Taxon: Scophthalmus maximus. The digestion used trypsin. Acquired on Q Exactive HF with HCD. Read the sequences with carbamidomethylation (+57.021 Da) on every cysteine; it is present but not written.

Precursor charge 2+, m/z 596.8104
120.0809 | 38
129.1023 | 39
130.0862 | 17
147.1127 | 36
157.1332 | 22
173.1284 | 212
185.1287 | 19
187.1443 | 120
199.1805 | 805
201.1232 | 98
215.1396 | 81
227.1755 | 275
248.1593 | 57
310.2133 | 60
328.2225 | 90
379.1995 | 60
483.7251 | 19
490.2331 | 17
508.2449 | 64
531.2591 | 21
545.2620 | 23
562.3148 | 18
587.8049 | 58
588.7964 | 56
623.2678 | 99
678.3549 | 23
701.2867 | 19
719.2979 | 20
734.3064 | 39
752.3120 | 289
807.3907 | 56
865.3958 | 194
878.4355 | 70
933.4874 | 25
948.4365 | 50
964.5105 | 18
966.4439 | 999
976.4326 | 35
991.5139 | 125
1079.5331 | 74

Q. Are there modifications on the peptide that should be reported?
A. No, none.

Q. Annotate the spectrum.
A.
966.4439 → y8
199.1805 → a2
752.3120 → y6
227.1755 → b2
865.3958 → y7
187.1443 → int(IT-CO)
623.2678 → y5
328.2225 → b3
215.1396 → int(IT)
1079.5331 → y9
508.2449 → y4
379.1995 → y3
310.2133 → b3-H2O
587.8049 → prec-H2O++
248.1593 → y2
948.4365 → y8-H2O
129.1023 → y1-H2O
734.3064 → y6-H2O
147.1127 → y1
531.2591 → y9-H2O++
483.7251 → y8++
130.0862 → y1-NH3
490.2331 → y4-H2O

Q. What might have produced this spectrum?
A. LITLEDEMTK
How sure: almost certain
Next best: none in contention

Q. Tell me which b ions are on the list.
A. b2 and b3.

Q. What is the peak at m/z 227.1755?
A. That's b2 at m/z 227.1755, in other words the first 2 residues (LI), charge 1+.

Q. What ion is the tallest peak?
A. The identity of the m/z 966.4439 peak is y8: the last 8 residues (TLEDEMTK), charge 1+.